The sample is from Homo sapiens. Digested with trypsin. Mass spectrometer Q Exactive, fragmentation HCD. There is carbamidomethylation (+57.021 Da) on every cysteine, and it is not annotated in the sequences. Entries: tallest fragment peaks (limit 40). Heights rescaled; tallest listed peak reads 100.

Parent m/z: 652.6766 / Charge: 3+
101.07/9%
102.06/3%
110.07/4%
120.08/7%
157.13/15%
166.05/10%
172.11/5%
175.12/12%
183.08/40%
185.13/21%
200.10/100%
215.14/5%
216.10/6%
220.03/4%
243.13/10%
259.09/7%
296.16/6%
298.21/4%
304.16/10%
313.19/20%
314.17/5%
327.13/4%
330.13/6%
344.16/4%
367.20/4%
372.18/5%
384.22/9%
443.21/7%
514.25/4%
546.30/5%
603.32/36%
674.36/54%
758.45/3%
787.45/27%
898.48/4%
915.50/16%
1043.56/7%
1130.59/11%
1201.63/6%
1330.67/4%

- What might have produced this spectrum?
  AQIALEEASQQLAGK(+114.04)ER - 99%

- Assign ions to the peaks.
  {"175.12": "y1 +R", "304.16": "y2 +E", "546.30": "y3 +K(+114.04)", "603.32": "y4 +G", "674.36": "y5 +A", "787.45": "y6 +L", "915.50": "y7 +Q", "1043.56": "y8 +Q", "1130.59": "y9 +S", "1201.63": "y10 +A", "1330.67": "y11 +E", "200.10": "b2 +AQ", "313.19": "b3 +I", "384.22": "b4 +A", "898.48": "y7-NH3", "183.08": "b2-NH3", "296.16": "b3-NH3", "367.20": "b4-NH3", "172.11": "a2", "157.13": "internal IA-CO", "185.13": "internal IA", "215.14": "internal LE-CO", "216.10": "internal SQ", "243.13": "internal LE", "259.09": "internal EE", "298.21": "internal IAL", "314.17": "internal ALE", "330.13": "internal EEA", "344.16": "internal SQQ", "372.18": "internal LEE", "443.21": "internal ALEE", "101.07": "immonium Q", "102.06": "immonium E"}

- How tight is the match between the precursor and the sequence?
  By calculation the m/z is 652.6763, which means an error of +0.4 ppm.

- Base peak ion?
  m/z 200.10, ion b2, the first 2 residues (AQ), charge 1+.

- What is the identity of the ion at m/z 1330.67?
  It is y11 at m/z 1330.67: the last 11 residues (EASQQLAGKER), charge 1+.